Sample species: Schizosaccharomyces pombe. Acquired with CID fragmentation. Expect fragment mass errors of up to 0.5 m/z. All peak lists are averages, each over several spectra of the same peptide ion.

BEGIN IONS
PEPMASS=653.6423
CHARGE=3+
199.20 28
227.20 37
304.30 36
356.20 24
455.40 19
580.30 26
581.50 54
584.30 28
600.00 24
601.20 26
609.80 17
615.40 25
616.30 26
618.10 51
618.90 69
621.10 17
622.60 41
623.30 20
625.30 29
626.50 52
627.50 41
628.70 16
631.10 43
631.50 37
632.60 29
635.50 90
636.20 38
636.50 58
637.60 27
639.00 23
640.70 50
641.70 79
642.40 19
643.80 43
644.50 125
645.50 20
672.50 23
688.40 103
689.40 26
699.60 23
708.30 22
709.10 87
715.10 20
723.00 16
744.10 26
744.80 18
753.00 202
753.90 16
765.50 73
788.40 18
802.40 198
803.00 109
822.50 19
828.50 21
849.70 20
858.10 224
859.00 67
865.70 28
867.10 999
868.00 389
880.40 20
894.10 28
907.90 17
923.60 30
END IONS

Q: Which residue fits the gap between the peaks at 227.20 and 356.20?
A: gap=129.00; residue=glutamate (E); residue mass=129.04

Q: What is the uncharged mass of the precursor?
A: The neutral mass is 1957.905 Da, from (m/z − 1.00728) × 3.

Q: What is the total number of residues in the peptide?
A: Residues: 16.

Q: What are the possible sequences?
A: LIEVEDVC[Carbamidomethyl]DVDRPDER - firm, 99%

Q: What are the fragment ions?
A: [(867.10, "y14 2+"), (858.10, "y14-H2O 2+"), (753.00, "y12 2+"), (802.40, "y13 2+"), (644.50, "b11 2+"), (688.40, "y11 2+"), (635.50, "b11-H2O 2+"), (581.50, "y9 2+"), (227.20, "b2"), (304.30, "y2"), (923.60, "y15 2+"), (199.20, "a2"), (584.30, "b5"), (356.20, "b3"), (828.50, "b14 2+")]

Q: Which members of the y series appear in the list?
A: y2, y9, y11, y12, y13, y14 and y15.